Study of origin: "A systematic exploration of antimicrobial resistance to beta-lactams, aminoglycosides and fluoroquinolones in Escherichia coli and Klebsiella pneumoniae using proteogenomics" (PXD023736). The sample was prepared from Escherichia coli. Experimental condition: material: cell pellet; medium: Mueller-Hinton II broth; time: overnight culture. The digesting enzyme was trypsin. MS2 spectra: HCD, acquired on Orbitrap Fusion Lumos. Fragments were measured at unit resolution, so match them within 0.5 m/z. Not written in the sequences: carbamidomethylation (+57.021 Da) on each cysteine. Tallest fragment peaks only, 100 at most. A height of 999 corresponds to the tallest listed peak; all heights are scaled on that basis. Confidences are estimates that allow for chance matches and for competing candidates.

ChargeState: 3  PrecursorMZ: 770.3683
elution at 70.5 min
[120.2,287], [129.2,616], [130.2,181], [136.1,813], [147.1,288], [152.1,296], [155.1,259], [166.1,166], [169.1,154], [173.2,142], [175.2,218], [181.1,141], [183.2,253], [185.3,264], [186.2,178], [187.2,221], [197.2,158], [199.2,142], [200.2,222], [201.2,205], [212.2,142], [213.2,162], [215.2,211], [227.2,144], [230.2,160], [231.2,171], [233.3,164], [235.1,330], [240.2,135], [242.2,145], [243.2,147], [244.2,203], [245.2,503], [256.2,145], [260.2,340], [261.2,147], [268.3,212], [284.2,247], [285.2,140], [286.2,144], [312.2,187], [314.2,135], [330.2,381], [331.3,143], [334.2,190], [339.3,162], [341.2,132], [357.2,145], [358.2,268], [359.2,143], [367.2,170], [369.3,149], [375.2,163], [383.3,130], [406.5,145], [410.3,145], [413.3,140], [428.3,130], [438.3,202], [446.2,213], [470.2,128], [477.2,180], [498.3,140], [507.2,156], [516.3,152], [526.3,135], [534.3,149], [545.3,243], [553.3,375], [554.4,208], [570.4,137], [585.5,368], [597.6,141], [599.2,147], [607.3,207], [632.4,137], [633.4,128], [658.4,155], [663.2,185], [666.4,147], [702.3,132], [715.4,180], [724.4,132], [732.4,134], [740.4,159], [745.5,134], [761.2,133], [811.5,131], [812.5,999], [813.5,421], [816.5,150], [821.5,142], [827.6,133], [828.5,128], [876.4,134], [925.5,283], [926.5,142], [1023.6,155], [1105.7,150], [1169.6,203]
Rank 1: DDVM[Oxidation]GESLYNPM[Oxidation]LPGIVADLK
Match probability: 0.90
Not ruled out: none in contention
Calculated mass: 2308.0967 Da | Precursor mass error: -5.9 ppm | Cleavages seen: 13 of 20 | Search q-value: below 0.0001 | From protein: Arginine--tRNA ligase (argS, Q8XCH2) | Position in protein: 253-273 | Measured neutral mass: 2308.083 Da | Residues whose order the peaks leave open: D1-V3, G5-E6, S7-N10, P11-M12
Ion assignments: 147.1 y1 +K, 260.2 y2 +L, 375.2 y3 +D, 446.2 y4 +A, 545.3 y5 +V, 658.4 y6 +I, 715.4 y7 +G, 812.5 y8 +P, 925.5 y9 +L, 1169.6 y11 +PM[Oxidation], 585.5 y11^2, 330.2 b3 +DDV, 477.2 b4 +M[Oxidation], 663.2 b6 +GE, 129.2 y1-H2O, 242.2 y2-H2O, 243.2 y2-NH3, 357.2 y3-H2O, 358.2 y3-NH3 or y7^2, 136.1 immonium Y, 813.5 y8 isotope, 926.5 y9 isotope